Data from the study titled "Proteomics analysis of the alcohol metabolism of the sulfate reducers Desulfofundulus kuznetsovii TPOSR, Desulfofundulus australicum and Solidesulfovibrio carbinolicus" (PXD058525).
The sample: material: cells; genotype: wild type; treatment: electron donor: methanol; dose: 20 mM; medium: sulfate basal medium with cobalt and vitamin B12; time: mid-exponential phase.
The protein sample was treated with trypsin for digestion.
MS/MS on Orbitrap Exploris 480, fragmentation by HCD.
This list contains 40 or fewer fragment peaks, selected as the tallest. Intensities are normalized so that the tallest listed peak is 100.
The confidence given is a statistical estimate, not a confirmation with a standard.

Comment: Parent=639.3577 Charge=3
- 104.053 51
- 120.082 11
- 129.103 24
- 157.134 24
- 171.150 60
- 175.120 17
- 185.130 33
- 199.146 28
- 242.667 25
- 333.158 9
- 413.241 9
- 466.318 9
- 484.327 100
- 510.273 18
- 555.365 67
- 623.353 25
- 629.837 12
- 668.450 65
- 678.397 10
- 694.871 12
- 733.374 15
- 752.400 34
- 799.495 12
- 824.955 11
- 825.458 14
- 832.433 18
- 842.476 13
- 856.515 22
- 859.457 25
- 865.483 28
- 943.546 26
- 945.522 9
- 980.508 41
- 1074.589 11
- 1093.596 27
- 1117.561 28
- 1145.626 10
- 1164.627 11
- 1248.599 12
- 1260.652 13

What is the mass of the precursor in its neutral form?
By the relation M = (m/z − 1.00728) × 3, M is 1915.051 Da.

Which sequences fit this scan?
  VVSEIKDAMSGMLAPVIR (prob. 99%)

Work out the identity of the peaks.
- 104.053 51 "immonium M"
- 120.082 11 "none"
- 129.103 24 "none"
- 157.134 24 "none"
- 171.150 60 "a2"
- 175.120 17 "y1"
- 185.130 33 "none"
- 199.146 28 "b2"
- 242.667 25 "y4^2"
- 333.158 9 "none"
- 413.241 9 "none"
- 466.318 9 "y4-H2O"
- 484.327 100 "y4"
- 510.273 18 "none"
- 555.365 67 "y5"
- 623.353 25 "none"
- 629.837 12 "none"
- 668.450 65 "y6"
- 678.397 10 "none"
- 694.871 12 "y13^2"
- 733.374 15 "none"
- 752.400 34 "none"
- 799.495 12 "y7"
- 824.955 11 "none"
- 825.458 14 "none"
- 832.433 18 "none"
- 842.476 13 "none"
- 856.515 22 "y8"
- 859.457 25 "y16^2"
- 865.483 28 "none"
- 943.546 26 "y9"
- 945.522 9 "none"
- 980.508 41 "none"
- 1074.589 11 "y10"
- 1093.596 27 "none"
- 1117.561 28 "b11"
- 1145.626 10 "y11"
- 1164.627 11 "none"
- 1248.599 12 "b12"
- 1260.652 13 "y12"
Another precursor seems to contribute: LALDLEIATYR/2 at m/z 639.36, with b2 185.130, b4 413.241, y4 510.273, y5 623.353, y6 752.400, y7 865.483, y8 980.508, y9 1093.596, y10 1164.627